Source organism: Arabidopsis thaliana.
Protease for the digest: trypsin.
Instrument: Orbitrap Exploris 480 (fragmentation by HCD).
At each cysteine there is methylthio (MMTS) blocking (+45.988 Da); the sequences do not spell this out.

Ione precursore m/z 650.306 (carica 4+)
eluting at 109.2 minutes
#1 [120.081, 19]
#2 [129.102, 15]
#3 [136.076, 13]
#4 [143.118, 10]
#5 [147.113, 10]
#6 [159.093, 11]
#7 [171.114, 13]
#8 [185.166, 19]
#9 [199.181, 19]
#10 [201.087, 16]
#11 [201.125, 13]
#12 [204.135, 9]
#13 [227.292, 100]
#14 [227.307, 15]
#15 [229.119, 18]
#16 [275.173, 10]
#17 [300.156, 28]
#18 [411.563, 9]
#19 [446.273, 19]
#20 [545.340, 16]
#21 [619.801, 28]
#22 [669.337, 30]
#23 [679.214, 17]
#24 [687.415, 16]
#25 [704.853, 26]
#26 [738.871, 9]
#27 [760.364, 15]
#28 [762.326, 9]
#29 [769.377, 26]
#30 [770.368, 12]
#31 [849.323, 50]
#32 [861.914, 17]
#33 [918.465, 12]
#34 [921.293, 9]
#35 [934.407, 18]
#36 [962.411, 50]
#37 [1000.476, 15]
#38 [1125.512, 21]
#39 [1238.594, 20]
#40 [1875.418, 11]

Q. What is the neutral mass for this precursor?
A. 2597.195 Da, which is the difference m/z − 1.00728 multiplied by 4.

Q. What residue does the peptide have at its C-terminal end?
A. Lysine [K].

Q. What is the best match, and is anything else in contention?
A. CREEDLGLVEAVLDDAKEEYAGK
Probability: 99%

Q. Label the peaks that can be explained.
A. y1-H2O+ 129.10, imm Y 136.08, internal LG-CO 143.12, y1+ 147.11, internal LG 171.11, internal EA 201.09, internal DL-CO 201.13, y2+ 204.14, internal DL 229.12, y3+ 275.17, internal VEA 300.16, y11++ 619.80, y12++ 669.34, b5+ 679.21, y13++ 704.85, y14-H2O++ 760.36, y14++ 769.38, b7+ 849.32, b8+ 962.41, y10+ 1125.51, y11+ 1238.59

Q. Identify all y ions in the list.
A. y1, y2, y3, y10, y11, y12, y13 and y14.

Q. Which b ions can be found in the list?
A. b5, b7 and b8.